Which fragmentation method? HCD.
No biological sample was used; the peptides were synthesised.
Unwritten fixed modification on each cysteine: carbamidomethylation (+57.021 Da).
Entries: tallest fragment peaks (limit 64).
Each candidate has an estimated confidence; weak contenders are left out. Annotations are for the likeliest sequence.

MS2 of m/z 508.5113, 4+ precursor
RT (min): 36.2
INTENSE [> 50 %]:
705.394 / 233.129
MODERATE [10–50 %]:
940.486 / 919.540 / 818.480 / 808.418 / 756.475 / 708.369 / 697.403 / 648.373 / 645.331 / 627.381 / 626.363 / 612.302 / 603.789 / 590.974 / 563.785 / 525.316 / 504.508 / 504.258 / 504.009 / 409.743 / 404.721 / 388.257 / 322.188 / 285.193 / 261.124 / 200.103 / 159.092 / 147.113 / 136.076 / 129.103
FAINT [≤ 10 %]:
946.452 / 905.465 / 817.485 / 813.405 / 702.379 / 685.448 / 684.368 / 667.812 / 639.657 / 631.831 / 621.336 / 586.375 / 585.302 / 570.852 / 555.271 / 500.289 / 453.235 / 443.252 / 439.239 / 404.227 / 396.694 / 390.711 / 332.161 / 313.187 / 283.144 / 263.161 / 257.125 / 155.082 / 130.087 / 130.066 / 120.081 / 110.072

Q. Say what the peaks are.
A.
ion	m/z
y1 +K	147.113
y3 +LQ	388.257
y4 +H	525.316
y4++	263.161
y5 +T	626.363
y6 +A	697.403
y8 +DQ	940.486
y9++ +W	563.785
y14+++	590.974
y15+++ +Y	645.331
b2 +PY	261.124
b6++	396.694
b7 +I	905.465
b7++	453.235
b9++ +WD	603.789
b10++ +Q	667.812
y1-H2O	129.103
y1-NH3	130.087
y7-H2O++	404.227
y7-NH3++	404.721
y9-NH3++	555.271
a2	233.129
p-H2O++++	504.009
p-NH3++++	504.258
internal QA	200.103
immonium H	110.072
immonium F	120.081
immonium Y	136.076
immonium W	159.092
p-NH3++++ isotope	504.508

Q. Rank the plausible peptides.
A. PYFNRNIWDQATHLQK
How sure: 99%

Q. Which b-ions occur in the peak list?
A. b2, b6, b7, b9 and b10.

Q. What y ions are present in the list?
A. y1, y3, y4, y5, y6, y8, y9, y14 and y15.

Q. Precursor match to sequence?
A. Calculation gives m/z 508.5103, hence an error of +1.9 ppm.